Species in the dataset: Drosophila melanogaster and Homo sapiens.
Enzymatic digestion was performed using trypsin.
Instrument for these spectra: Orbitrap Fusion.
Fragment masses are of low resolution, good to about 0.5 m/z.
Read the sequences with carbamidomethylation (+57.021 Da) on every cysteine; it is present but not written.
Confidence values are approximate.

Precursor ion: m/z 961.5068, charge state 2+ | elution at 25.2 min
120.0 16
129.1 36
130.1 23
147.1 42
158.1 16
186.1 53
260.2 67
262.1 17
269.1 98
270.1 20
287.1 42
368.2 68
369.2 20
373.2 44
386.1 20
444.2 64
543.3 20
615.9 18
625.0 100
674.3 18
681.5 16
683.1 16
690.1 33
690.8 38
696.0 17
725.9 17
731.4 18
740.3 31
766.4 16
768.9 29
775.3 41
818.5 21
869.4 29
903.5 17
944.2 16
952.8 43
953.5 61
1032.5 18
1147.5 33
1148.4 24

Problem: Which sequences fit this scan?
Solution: NATVFNKDTEQMVAILK
Conf.: firm

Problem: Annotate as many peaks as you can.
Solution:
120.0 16 imm. F
129.1 36 y1-H2O
130.1 23 unassigned
147.1 42 y1
158.1 16 a2
186.1 53 b2
260.2 67 y2
262.1 17 unassigned
269.1 98 b3-H2O
270.1 20 unassigned
287.1 42 b3
368.2 68 b4-H2O
369.2 20 unassigned
373.2 44 y3
386.1 20 b4
444.2 64 y4
543.3 20 y5
615.9 18 unassigned
625.0 100 b11++
674.3 18 y6
681.5 16 unassigned
683.1 16 unassigned
690.1 33 unassigned
690.8 38 unassigned
696.0 17 unassigned
725.9 17 unassigned
731.4 18 unassigned
740.3 31 unassigned
766.4 16 unassigned
768.9 29 y13++
775.3 41 b7
818.5 21 y14++
869.4 29 y15++
903.5 17 unassigned
944.2 16 unassigned
952.8 43 p-H2O++
953.5 61 p-NH3++
1032.5 18 y9
1147.5 33 y10
1148.4 24 y10 isotope

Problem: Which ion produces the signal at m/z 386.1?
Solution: m/z 386.1 is b4: the first 4 residues (NATV), charge 1+.

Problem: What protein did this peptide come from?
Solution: Pre-mRNA-processing factor 19 (Prp19, Q7KLW9, Drosophila melanogaster), residues 246 to 262.